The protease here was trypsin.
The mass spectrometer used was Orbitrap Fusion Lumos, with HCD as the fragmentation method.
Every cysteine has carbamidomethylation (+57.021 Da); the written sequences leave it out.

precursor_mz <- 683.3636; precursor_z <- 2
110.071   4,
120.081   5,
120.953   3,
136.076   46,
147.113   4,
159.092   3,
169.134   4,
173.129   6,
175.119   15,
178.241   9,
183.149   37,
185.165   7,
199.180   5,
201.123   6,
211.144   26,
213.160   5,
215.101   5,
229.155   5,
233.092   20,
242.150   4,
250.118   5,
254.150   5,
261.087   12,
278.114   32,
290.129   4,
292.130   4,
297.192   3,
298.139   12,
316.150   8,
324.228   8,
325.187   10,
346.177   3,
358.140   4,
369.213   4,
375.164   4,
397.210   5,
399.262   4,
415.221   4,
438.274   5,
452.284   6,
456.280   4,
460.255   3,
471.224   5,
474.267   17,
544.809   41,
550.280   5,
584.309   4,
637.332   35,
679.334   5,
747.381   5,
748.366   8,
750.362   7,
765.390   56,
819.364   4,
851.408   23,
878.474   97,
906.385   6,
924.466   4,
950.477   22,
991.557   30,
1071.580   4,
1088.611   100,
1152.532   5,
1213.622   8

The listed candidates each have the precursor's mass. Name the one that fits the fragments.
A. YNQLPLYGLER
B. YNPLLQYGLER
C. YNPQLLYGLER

Choice B (YNPLLQYGLER).

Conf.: 99%
Peak identities: {"136.076": "immonium Y", "175.119": "y1", "183.149": "internal PL-CO", "211.144": "internal PL", "242.150": "internal LQ", "250.118": "a2", "261.087": "b2-NH3", "278.114": "b2", "292.130": "internal QY", "324.228": "internal PLL", "325.187": "internal NPL", "358.140": "b3-NH3", "375.164": "b3", "438.274": "internal NPLL", "452.284": "internal PLLQ", "471.224": "b4-NH3", "474.267": "y4", "544.809": "y9++", "584.309": "b5-NH3", "637.332": "y5", "747.381": "y6-H2O", "748.366": "y6-NH3", "765.390": "y6", "878.474": "y7", "991.557": "y8", "1071.580": "y9-NH3", "1088.611": "y9"}